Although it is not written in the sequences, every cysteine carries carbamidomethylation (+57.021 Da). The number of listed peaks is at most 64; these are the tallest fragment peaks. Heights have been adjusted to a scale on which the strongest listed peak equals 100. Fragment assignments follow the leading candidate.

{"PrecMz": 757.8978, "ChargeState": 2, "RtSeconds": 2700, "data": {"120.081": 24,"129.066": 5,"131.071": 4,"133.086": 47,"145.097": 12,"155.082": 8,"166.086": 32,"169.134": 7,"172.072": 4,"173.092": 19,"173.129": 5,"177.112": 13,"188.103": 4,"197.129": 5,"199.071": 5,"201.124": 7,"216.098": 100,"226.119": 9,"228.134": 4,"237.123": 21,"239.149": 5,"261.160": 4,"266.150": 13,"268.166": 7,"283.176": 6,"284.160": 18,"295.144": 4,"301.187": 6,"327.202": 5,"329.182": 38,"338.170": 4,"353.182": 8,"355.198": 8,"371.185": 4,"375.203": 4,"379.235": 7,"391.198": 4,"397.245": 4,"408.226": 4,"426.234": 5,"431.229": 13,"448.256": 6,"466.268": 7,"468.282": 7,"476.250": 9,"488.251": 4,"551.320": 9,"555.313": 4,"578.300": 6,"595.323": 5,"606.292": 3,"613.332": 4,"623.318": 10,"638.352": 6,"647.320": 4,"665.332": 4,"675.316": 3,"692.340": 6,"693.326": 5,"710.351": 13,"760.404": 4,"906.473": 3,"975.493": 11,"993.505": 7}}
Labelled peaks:
ion	m/z
y1 +F	166.086
y2 +A	237.123
y3 +T	338.170
b2 +TN	216.098
b3 +I	329.182
b4 +F	476.250
b5 +F	623.318
b6 +S	710.351
b8 +PV	906.473
b9 +S	993.505
y4-H2O	391.198
b2-NH3	199.071
b5-NH3	606.292
b6-H2O	692.340
b6-NH3	693.326
b9-H2O	975.493
a2	188.103
a3	301.187
a4	448.256
a5	595.323
internal-AT-CO	145.097
internal-AT-H2O	155.082
internal-PV-CO	169.134
internal-AT	173.092
internal-SI-CO	173.129
internal-PV	197.129
internal-SI	201.124
internal-NI	228.134
internal-IF	261.160
internal-SPV-H2O	266.150
internal-SPV	284.160
internal-FF	295.144
internal-NIF	375.203
internal-PVSI	397.245
internal-IFF	408.226
internal-FSPV	431.229
internal-PVSIA	468.282
Imm-F	120.081
Best match: TNIFFSPVSIATAF (99%)
Modified residues: none | Mass error: -0.4 ppm | Share of listed intensity explained: 70% | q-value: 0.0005 | Observed mass: 1513.781 Da | Peptide ends: one end was not made by the enzyme | Order not shown by the fragments: T1-N2, P7-V8, I10-A11

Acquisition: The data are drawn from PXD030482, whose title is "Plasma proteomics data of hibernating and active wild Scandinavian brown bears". The sample was taken from Ursus arctos arctos. Plasma proteomics of wild subadult Scandinavian brown bears sampled during hibernation (winter) and in the active state (summer). Paired winter and summer samples from the same bears allow identification of proteins linked to hibernation physiology. EDTA plasma denatured with deoxycholate, reduced, alkylated, 50K MWCO filtration, permeate trypsin digested, StageTip desalted; nanoLC (C18, 60 min gradient) Q Exactive HF, data-dependent top-20 HCD, positive mode. Peptides were generated by digestion with trypsin. Recorded with HCD fragmentation (instrument: Q Exactive HF).